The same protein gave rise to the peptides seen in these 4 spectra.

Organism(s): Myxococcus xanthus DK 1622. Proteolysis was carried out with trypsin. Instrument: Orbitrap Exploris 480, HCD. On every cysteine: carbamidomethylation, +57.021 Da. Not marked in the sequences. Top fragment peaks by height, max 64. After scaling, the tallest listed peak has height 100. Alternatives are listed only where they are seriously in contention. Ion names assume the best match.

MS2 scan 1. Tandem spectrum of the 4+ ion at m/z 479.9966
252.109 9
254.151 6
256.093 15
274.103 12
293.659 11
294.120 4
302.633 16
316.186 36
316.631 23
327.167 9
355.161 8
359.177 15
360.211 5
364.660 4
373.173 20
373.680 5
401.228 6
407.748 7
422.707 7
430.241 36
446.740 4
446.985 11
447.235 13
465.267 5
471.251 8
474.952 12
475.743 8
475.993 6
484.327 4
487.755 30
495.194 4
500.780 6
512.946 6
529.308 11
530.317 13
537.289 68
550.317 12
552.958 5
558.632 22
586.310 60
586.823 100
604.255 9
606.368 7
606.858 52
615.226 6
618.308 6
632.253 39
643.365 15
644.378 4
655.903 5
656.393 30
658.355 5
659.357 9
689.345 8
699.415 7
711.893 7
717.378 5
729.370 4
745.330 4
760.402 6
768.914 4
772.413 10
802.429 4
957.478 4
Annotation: HN internal = 252.109, y(5)^2+ = 316.186, b(5)^2+ = 316.631, b(6)-NH3^2+ = 364.660, b(6)^2+ = 373.173, y(3)-NH3 = 401.228, b(7)^2+ = 422.707, y(7)^2+ = 430.241, p-NH3^4+ = 475.743, p-NH3^4+ isotope = 475.993, y(8)^2+ = 487.755, b(4) = 495.194, y(13)^3+ = 512.946, y(9)^2+ = 537.289, y(14)^3+ = 558.632, y(10)^2+ = 586.823, a(5) = 604.255, b(5)-NH3 = 615.226, b(5) = 632.253, y(11)^2+ = 643.365, y(12)^2+ = 711.893, y(6)-NH3 = 729.370, y(13)-NH3^2+ = 760.402, y(13)^2+ = 768.914, y(8)-NH3 = 957.478
Interpretation: DQHNHIVVDLDNVSRR (almost certain, 99%)

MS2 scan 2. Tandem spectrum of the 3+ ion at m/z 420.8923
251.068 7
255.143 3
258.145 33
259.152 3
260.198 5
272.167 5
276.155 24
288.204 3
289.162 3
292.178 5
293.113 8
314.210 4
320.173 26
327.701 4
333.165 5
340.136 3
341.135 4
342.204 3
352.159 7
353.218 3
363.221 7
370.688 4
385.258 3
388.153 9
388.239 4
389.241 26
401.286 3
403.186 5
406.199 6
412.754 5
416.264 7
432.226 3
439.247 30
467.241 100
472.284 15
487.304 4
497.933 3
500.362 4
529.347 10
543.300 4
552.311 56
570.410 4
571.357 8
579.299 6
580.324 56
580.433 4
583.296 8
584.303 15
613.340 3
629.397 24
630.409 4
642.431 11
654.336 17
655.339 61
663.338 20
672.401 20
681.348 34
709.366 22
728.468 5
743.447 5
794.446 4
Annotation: y(2)-H2O = 258.145, y(2) = 276.155, a(2) = 292.178, EY internal = 293.113, b(2) = 320.173, y(3) = 389.241, LEY internal = 406.199, a(3) = 439.247, b(3) = 467.241, y(4) = 552.311, b(4) = 580.324, y(5)-H2O = 663.338, y(5) = 681.348, b(5) = 709.366
Interpretation: RYFLEYLEK (almost certain, 99%)

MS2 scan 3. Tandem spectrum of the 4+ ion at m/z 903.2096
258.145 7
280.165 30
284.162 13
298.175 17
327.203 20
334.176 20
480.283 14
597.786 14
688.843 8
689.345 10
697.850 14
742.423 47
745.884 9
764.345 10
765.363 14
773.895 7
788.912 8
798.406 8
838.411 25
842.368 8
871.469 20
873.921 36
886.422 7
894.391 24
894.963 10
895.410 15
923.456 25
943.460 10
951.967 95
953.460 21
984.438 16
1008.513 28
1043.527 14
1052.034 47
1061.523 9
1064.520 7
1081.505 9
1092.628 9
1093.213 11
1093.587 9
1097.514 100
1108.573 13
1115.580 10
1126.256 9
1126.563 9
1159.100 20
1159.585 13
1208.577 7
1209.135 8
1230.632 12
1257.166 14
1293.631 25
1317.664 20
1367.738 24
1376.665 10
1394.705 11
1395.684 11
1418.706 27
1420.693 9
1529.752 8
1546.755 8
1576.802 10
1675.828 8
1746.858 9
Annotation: KE internal = 258.145, b(3) = 334.176, b(10)^2+ = 597.786, b(12)-H2O^2+ = 688.843, b(12)-NH3^2+ = 689.345, b(12)^2+ = 697.850, y(6) = 742.423, b(13)-NH3^2+ = 745.884, y(13)-NH3^2+ = 765.363, y(13)^2+ = 773.895, b(14)-H2O^2+ = 788.912, y(14)^2+ = 838.411, y(7) = 871.469, y(15)^2+ = 873.921, y(16)^2+ = 923.456, y(17)-NH3^2+ = 943.460, y(17)^2+ = 951.967, b(8) = 984.438, y(18)^2+ = 1008.513, y(19)-NH3^2+ = 1043.527, y(19)^2+ = 1052.034, b(9) = 1097.514, y(20)^2+ = 1108.573, y(9) = 1115.580, y(21)^2+ = 1159.100, y(10) = 1230.632, y(23)^2+ = 1257.166, b(11) = 1293.631, y(11) = 1317.664, b(12)-H2O = 1376.665, b(12) = 1394.705, y(12) = 1418.706, y(13)-NH3 = 1529.752, y(13) = 1546.755, b(14)-H2O = 1576.802, y(14) = 1675.828, y(15) = 1746.858
Interpretation: SFVYDDKEIPVTISIGVAEQTSDMLEPTHFIK (almost certain, 99%)

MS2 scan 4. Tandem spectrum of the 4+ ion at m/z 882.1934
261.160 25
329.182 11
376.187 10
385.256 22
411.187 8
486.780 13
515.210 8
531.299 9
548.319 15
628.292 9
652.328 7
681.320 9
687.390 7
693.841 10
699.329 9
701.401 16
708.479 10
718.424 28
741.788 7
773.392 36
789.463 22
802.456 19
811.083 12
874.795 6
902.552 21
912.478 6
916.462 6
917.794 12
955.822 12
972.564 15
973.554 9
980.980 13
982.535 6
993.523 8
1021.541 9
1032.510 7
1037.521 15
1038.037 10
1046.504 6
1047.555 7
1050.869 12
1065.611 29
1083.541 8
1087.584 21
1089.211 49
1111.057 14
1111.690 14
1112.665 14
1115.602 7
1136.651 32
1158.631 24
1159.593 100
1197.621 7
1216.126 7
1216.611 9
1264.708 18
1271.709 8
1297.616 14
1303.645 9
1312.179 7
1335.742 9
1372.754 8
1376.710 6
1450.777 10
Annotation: b(2) = 261.160, GLTG internal = 329.182, b(3) = 376.187, y(9)^2+ = 486.780, y(4) = 531.299, y(6) = 701.401, y(7) = 802.456, y(23)^3+ = 874.795, y(24)^3+ = 917.794, y(9) = 972.564, y(18)-H2O^2+ = 973.554, y(18)^2+ = 982.535, y(26)^3+ = 993.523, y(28)^3+ = 1050.869, y(10) = 1087.584, y(29)^3+ = 1089.211, y(20)^2+ = 1115.602, y(11) = 1158.631, y(12) = 1271.709, b(23)-NH3^2+ = 1297.616, y(13) = 1372.754
Interpretation: FLDGDNIETQYHETIYTLTIADGLTGINNKR (almost certain, 99%)
Apparently also in the isolation window: ELADAQAYLAGLYPLR [z=2] - y(3) = 385.256, y(4) = 548.319, b(6) = 628.292, b(7) = 699.329, y(6) = 718.424, y(7) = 789.463, y(8) = 902.552, y(9) = 1065.611, y(10) = 1136.651, y(11) = 1264.708, y(12) = 1335.742, y(13) = 1450.777

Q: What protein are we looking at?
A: diguanylate cyclase (MXAN_1525, Q1DC46).

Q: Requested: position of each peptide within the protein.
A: DQHNHIVVDLDNVSRR (111-126), FLDGDNIETQYHETIYTLTIADGLTGINNKR (176-206), RYFLEYLEK (206-214), SFVYDDKEIPVTISIGVAEQTSDMLEPTHFIK (304-335).

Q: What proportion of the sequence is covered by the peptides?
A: Together they cover 87 out of 354 residues (25%).